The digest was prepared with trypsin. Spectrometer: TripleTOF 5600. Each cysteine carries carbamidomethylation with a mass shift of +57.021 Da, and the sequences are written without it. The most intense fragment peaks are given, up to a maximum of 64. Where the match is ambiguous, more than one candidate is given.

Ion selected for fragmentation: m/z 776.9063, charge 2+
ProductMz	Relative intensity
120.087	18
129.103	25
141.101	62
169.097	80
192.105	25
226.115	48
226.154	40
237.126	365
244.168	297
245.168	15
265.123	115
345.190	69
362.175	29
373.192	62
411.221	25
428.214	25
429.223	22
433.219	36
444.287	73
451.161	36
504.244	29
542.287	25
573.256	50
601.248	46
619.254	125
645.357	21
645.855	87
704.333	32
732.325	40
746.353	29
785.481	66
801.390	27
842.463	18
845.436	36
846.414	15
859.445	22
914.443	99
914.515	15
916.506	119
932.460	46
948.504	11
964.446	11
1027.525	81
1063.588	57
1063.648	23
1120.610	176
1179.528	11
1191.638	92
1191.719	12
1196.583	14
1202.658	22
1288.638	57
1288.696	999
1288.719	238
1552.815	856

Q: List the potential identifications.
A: TYPAGFMDIISIPK
Confidence in the match: 0.99

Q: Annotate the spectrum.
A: 129.103 = y1-H2O; 141.101 = PA-CO internal; 169.097 = PA internal; 237.126 = a2; 244.168 = y2; 265.123 = b2; 362.175 = b3; 373.192 = PAGF internal; 433.219 = b4; 444.287 = y4; 619.254 = PAGFMD internal; 785.481 = y7; 916.506 = y8; 1063.588 = y9; 1120.610 = y10; 1191.638 = y11; 1196.583 = b11; 1288.696 = y12; 1552.815 = parent

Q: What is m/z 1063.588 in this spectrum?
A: The peak at m/z 1063.588 is assigned to y9, which represents the last 9 residues (FMDIISIPK), charge 1+.